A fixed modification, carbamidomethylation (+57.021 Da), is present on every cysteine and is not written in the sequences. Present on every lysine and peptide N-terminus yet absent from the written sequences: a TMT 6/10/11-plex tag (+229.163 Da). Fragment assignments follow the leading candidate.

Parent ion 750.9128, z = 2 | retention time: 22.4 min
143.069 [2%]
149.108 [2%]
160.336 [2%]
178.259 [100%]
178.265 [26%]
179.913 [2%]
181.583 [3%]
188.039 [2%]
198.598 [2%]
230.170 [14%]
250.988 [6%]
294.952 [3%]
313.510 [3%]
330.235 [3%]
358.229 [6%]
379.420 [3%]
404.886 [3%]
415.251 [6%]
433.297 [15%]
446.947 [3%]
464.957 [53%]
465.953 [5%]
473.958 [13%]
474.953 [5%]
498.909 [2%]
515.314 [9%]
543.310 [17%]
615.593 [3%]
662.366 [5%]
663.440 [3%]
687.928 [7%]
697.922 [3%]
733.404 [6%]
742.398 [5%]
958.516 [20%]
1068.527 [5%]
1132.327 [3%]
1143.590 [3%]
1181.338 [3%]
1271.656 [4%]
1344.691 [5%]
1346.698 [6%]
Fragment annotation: 433.30 y2 +GK, 662.37 y5 +GGD, 733.40 y6 +A, 958.52 y8 +PQ, 1143.59 y10 +GQ, 358.23 b1 +Q, 415.25 b2 +G, 543.31 b3 +Q, 1068.53 b9, 330.24 a1, 515.31 a3, 742.40 parent-NH3(2+), 230.17 whole tag
Candidate peptides:
- QGQPQAGGDGK | 99%
Chemical formula: C57[13C]8H107N17[15N]2O21
Matched intensity: 29%
Backbone bonds with an ion: 6 of 10
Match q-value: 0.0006
From protein: Heterogeneous nuclear ribonucleoprotein U (Hnrnpu, A0A8C2MNN1)
Residues: 198-208
Protein's organism: Cricetulus griseus
Precursor neutral mass: 1499.811 Da
Order taken from the database: P4-Q5, G7-D9, G10-K11

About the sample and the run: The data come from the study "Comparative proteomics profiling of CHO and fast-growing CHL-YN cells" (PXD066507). Sampled organism(s): Cricetulus griseus. The sample: tmt channels: CHO-K1-IgG cells, CHL-YN-IgG cells, lung tissue (triplicates); fraction: 23. Digestion of the proteins employed trypsin. MS/MS on Orbitrap Fusion Lumos, fragmentation by HCD.